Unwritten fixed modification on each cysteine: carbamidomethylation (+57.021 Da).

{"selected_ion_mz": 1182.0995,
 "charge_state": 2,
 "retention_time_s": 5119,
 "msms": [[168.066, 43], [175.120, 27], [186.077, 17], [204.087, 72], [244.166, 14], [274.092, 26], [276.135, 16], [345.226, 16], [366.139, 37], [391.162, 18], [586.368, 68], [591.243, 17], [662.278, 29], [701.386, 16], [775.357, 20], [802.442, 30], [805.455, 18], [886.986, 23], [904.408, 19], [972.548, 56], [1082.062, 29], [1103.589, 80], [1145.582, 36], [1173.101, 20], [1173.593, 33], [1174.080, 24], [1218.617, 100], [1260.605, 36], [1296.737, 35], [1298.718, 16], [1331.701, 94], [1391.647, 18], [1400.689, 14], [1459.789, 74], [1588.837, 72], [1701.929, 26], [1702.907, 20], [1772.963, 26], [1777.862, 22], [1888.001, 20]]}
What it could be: {"AEFQDALEKLN[+0.9840]MGITDLQGLR": "99%"}
Chemical formula: C102H167N27O35S | Calculated monoisotopic mass: 2362.1839 Da | Mass error: +0.2 ppm | Share of listed intensity explained: 74% | Observed mass: 2362.184 Da | Residues whose order the peaks leave open: A1-E2, F3-Q4, G13-I14, L17-Q18, G19-L20
Fragment annotation: 175.120 y1, 276.135 internal FQ, 345.226 y3, 391.162 internal FQD, 586.368 y5, 591.243 b5, 662.278 b6, 701.386 y6, 775.357 b7, 802.442 y7, 886.986 y16(2+), 904.408 b8, 972.548 y9, 1082.062 y19(2+), 1103.589 y10, 1145.582 b10, 1173.101 p-H2O(2+), 1173.593 p-NH3(2+), 1218.617 y11, 1260.605 b11, 1331.701 y12, 1391.647 b12, 1459.789 y13, 1588.837 y14, 1701.929 y15, 1772.963 y16, 1888.001 y17

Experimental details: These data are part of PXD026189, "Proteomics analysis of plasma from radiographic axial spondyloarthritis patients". In terms of species, the sample is from Homo sapiens. Recorded for this sample: material: depleted plasma; treatment: adalimumab; clinical group: axial spondyloarthritis, non-responder. Protein cleavage by trypsin. MS used: Q Exactive HF.